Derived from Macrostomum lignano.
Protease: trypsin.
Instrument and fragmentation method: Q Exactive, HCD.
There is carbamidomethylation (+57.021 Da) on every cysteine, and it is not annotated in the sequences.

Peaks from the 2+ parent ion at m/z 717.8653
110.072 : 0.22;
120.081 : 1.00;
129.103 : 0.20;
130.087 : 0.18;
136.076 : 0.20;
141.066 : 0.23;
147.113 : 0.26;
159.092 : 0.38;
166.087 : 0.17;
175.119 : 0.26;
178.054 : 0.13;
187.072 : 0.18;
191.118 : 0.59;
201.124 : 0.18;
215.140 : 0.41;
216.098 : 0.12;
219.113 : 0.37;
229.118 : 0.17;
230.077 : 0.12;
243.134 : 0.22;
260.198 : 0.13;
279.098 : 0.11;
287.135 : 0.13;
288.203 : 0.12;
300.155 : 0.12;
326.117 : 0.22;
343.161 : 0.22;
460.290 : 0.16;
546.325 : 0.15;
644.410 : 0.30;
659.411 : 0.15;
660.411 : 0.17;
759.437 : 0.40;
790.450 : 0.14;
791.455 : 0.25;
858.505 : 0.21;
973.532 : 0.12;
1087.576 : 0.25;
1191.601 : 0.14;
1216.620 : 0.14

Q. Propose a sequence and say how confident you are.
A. AFENDVDALATLR
P(correct): 0.99

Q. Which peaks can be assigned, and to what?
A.
m/z 175.119: y1
m/z 288.203: y2
m/z 460.290: y4
m/z 644.410: y6
m/z 759.437: y7
m/z 858.505: y8
m/z 973.532: y9
m/z 1087.576: y10
m/z 1216.620: y11
m/z 219.113: b2
m/z 191.118: a2
m/z 187.072: DA internal
m/z 215.140: TL internal
m/z 230.077: ND internal
m/z 300.155: DAL internal
m/z 120.081: immonium F

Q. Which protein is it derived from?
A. Propionyl-CoA carboxylase beta chain, mitochondrial (A0A1I8JNM5), residues 518 to 530 (other genes whose proteins hold it: 5).